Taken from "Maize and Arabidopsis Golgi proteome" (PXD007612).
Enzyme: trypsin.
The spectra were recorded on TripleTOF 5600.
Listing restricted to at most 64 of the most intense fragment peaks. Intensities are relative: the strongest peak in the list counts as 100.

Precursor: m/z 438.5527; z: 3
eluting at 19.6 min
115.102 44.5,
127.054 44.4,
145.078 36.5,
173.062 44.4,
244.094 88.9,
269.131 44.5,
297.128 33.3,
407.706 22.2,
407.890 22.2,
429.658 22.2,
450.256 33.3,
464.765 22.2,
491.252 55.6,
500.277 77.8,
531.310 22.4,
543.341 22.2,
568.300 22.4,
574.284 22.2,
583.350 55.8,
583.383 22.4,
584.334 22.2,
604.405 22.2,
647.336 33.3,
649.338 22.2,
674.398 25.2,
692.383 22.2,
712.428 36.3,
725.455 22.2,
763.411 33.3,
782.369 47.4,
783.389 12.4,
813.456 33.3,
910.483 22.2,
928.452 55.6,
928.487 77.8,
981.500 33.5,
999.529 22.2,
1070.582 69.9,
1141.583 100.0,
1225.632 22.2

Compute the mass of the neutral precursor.
1312.636 Da, calculated as (m/z − 1.00728) × 3.

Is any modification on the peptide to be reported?
No reportable modification.

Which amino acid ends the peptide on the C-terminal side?
Lysine [K].

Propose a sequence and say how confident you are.
GDAAADTESLHVK (0.99)

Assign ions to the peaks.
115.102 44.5 [n/a],
127.054 44.4 [n/a],
145.078 36.5 [n/a],
173.062 44.4 [b(2)],
244.094 88.9 [b(3)],
269.131 44.5 [n/a],
297.128 33.3 [b(4)-18],
407.706 22.2 [n/a],
407.890 22.2 [n/a],
429.658 22.2 [n/a],
450.256 33.3 [n/a],
464.765 22.2 [y(8)^2],
491.252 55.6 [y(9)-18^2],
500.277 77.8 [y(9)^2],
531.310 22.4 [n/a],
543.341 22.2 [n/a],
568.300 22.4 [n/a],
574.284 22.2 [n/a],
583.350 55.8 [y(5)],
583.383 22.4 [n/a],
584.334 22.2 [n/a],
604.405 22.2 [n/a],
647.336 33.3 [n/a],
649.338 22.2 [n/a],
674.398 25.2 [n/a],
692.383 22.2 [n/a],
712.428 36.3 [y(6)],
725.455 22.2 [n/a],
763.411 33.3 [n/a],
782.369 47.4 [n/a],
783.389 12.4 [n/a],
813.456 33.3 [y(7)],
910.483 22.2 [y(8)-18],
928.452 55.6 [n/a],
928.487 77.8 [y(8)],
981.500 33.5 [y(9)-18],
999.529 22.2 [y(9)],
1070.582 69.9 [y(10)],
1141.583 100.0 [y(11)],
1225.632 22.2 [n/a]

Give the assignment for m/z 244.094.
mz=244.094; ion=b(3); description=the first 3 residues (GDA), charge 1+

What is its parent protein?
Fructose-bisphosphate aldolase, cytoplasmic isozyme (P08440, Zea mays), residues 339 to 351; number of other genes with the same peptide: 5.